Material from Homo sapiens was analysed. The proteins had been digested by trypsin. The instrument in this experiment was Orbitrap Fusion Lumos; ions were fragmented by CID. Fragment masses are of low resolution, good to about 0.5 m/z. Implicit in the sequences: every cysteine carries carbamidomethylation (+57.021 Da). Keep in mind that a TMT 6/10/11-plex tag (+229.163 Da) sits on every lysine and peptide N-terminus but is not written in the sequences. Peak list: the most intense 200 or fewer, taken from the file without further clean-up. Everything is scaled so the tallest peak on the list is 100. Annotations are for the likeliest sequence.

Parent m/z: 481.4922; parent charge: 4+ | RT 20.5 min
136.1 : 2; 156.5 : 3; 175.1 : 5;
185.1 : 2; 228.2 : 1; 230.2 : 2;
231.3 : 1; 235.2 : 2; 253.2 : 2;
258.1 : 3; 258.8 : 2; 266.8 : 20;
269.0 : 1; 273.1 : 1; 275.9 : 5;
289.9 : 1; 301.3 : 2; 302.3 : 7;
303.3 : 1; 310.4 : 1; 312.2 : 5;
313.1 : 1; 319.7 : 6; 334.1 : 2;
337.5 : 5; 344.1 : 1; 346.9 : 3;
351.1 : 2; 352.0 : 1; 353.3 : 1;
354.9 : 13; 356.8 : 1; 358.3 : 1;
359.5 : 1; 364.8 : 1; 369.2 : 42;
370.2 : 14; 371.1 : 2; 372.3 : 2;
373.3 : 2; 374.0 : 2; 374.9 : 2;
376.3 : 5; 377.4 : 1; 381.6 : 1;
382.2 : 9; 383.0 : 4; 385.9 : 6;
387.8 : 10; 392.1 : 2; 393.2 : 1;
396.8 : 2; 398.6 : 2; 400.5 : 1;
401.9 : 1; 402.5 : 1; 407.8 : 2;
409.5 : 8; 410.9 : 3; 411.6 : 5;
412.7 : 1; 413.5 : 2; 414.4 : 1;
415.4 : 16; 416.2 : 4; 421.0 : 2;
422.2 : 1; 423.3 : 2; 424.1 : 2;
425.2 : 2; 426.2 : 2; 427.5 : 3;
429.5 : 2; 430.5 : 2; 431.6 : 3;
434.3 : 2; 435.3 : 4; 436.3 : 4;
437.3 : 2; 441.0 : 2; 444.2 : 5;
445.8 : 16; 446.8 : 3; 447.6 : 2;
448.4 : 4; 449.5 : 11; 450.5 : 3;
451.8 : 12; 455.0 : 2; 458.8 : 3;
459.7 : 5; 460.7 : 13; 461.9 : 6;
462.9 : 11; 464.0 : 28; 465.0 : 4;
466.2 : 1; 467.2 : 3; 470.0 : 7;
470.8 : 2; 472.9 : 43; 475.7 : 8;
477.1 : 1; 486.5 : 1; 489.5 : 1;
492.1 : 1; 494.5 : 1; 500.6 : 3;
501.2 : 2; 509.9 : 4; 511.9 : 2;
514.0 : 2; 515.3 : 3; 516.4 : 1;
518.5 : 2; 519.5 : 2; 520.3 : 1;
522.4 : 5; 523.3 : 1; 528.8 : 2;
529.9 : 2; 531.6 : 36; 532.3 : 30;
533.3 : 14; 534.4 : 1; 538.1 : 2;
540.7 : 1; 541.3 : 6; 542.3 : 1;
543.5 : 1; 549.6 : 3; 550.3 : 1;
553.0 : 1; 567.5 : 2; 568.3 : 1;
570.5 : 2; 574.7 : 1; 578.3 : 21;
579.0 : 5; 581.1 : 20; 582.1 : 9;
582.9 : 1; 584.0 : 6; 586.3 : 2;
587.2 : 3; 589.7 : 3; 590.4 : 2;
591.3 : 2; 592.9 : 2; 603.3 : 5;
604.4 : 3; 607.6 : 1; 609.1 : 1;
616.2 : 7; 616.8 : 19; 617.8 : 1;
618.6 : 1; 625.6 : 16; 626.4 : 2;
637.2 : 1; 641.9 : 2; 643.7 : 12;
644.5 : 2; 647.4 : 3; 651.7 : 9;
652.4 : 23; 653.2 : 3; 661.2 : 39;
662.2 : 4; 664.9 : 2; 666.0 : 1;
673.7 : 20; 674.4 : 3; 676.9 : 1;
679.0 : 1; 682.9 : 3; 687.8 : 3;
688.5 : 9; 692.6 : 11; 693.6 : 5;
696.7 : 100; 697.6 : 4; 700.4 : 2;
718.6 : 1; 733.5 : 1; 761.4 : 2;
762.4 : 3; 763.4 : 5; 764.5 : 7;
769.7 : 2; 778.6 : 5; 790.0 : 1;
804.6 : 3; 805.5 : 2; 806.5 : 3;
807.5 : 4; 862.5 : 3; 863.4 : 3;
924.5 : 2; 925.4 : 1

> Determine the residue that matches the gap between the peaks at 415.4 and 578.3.
Measured gap 162.9 versus residue mass 163.1: a match to tyrosine (Y).

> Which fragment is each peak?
[(175.1, "y1"), (312.2, "y2"), (369.2, "y3"), (532.3, "y4"), (266.8, "y4++"), (603.3, "y5"), (924.5, "y8"), (462.9, "y8++"), (531.6, "y9++"), (354.9, "y9+++"), (581.1, "y10++"), (387.8, "y10+++"), (673.7, "y12++"), (449.5, "y12+++"), (415.4, "b2"), (578.3, "b3"), (763.4, "b5"), (862.5, "b6"), (625.6, "b9++"), (661.2, "b10++"), (696.7, "b11++"), (136.1, "imm. Y"), (370.2, "y3 M+1"), (416.2, "b2 M+1"), (533.3, "y4 M+1"), (925.4, "y8 M+1")]

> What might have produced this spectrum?
QGYNAVHYSAAYGHR, high, 99%